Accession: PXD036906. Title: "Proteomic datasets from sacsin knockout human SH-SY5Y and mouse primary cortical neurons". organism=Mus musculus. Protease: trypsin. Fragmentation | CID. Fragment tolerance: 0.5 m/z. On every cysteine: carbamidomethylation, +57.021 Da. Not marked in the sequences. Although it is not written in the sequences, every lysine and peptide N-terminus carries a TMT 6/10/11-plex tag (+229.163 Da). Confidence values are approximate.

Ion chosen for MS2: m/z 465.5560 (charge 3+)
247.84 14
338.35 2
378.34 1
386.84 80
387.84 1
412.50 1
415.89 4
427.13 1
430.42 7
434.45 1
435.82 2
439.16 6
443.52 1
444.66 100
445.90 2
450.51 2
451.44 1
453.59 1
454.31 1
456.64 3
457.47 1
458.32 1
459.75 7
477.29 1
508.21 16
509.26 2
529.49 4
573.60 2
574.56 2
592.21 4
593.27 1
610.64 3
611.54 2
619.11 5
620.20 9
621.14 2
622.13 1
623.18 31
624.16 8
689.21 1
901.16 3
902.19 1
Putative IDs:
1. YDDYDRYR (99%)
Backbone bonds with an ion: 5 of 7; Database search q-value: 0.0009; Protein's organism: Mus musculus; Stretches of unproven order: Y1-D2, Y4-D5
Assigned peaks: 247.84 y3++, 386.84 y5++, 444.66 y6++, 508.21 b2, 623.18 b3, 901.16 b5, 529.49 b6++, 610.64 b7++, 592.21 y4-NH3, 459.75 precursor-H2O+++, 509.26 b2 isotope, 593.27 y4-NH3 isotope, 624.16 b3 isotope, 902.19 b5 isotope